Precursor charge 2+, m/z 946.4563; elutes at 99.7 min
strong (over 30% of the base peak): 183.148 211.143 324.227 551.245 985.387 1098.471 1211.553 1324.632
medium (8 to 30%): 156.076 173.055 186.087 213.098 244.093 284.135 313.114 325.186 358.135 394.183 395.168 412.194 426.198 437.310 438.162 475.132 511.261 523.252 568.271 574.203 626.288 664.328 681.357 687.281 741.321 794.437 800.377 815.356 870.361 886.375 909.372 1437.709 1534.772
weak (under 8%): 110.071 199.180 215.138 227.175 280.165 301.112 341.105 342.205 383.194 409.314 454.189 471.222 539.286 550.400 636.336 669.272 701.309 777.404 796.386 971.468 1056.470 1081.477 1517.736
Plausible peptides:
1) GDANPILLIDEDDVQAGH (confidence 99%)
Precursor error: +1.1 ppm; Explained intensity: 83%; Observed mass: 1890.898 Da; Residues the ladder does not order: G1-D2
Fragment assignments:
mz,ion
156.076,y1
213.098,y2
284.135,y3
412.194,y4
511.261,y5
626.288,y6
741.321,y7
870.361,y8
985.387,y9
1098.471,y10
1211.553,y11
1324.632,y12
1437.709,y13
1534.772,y14
173.055,b2
244.093,b3
358.135,b4
568.271,b6
681.357,b7
794.437,b8
394.183,y4-H2O
395.168,y4-NH3
1517.736,y14-NH3
341.105,b4-NH3
438.162,b5-NH3
551.245,b6-NH3
664.328,b7-NH3
777.404,b8-NH3
183.148,internal PI-CO
186.087,internal AN
199.180,internal IL-CO
211.143,internal PI
227.175,internal IL
301.112,internal DAN
324.227,internal PIL
325.186,internal NPI
437.310,internal PILL
475.132,internal DEDD
550.400,internal PILLI
110.071,imm H

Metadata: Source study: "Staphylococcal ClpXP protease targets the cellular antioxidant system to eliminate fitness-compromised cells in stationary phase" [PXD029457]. The sample was taken from Staphylococcus aureus. Digestion: trypsin. The instrument was Orbitrap Fusion Lumos.